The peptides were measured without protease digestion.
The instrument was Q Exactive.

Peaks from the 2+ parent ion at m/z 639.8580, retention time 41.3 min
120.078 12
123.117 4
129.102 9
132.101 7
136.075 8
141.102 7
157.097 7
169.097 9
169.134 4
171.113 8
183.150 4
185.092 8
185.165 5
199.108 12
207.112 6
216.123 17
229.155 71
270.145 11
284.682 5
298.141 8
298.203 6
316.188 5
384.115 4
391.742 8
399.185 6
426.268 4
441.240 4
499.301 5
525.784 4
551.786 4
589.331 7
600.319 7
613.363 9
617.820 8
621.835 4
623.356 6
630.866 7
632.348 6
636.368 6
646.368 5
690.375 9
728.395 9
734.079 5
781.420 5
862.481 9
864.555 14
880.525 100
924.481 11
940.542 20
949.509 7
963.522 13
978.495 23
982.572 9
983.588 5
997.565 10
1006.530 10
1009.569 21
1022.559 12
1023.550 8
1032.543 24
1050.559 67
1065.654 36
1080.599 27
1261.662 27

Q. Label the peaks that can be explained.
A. y1 132.101, y2 229.155, y3 316.188, y8 880.525, y9 1009.569, y10 1080.599, y11++ 589.331, b2 199.108, b3 270.145, b4 399.185, b8 862.481, b9 963.522, b10 1050.559, b10++ 525.784, b10-H2O 1032.543, a2 171.113, a10 1022.559, int(PA-CO) 141.102, int(SP-CO) 157.097, int(PA) 169.097, int(SP) 185.092, int(PAE) 298.141

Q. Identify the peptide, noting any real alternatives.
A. TPAEPRPLTSPL
Estimated confidence: 0.99
Could also be: none

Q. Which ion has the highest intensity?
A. Ion y8 is the peak at m/z 880.525: the last 8 residues (PRPLTSPL), charge 1+.

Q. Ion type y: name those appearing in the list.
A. y1, y2, y3, y8, y9, y10 and y11.

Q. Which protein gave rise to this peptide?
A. Protein PRRC2A (PRRC2A, P48634), residues 799 to 810.